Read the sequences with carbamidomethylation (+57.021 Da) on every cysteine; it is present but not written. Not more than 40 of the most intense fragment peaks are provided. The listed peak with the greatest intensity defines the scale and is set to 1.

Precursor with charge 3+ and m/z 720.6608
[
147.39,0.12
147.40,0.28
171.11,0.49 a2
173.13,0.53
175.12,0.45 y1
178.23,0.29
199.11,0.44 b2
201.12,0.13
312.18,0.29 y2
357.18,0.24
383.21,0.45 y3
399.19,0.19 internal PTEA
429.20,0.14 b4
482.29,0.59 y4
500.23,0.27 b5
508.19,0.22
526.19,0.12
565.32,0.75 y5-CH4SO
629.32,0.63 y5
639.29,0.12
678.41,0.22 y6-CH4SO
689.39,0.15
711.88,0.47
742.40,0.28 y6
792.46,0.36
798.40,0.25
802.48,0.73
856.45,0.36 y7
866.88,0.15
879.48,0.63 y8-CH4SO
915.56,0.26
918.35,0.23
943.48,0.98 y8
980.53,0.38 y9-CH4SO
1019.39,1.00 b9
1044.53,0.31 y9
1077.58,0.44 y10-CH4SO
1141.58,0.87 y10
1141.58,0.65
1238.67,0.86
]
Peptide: TPTEAAW(diox)DDPTSNIM(ox)VAHR (probable)
Molecular formula: C90H138N26O34S | Calculated monoisotopic mass: 2158.9589 Da | Error: +0.8 ppm | Backbone bonds with an ion: 13 of 18 | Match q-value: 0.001 | Source protein: Cystathionine beta-synthase (LOC113504890, A0A7E5WSQ6) | Organism: Trichoplusia ni | Precursor neutral mass: 2158.961 Da

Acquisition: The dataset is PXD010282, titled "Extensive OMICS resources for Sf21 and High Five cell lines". The study covers Spodoptera frugiperda and Trichoplusia ni. Experimental condition: strain: High Five; material: cells; extract: tryptic peptides, high pH reversed-phase prefractionated; method: MaxQuant Andromeda peak list, HCD FTMS. Digestion protease: trypsin. Note that fragments of known charge are reported as if singly charged.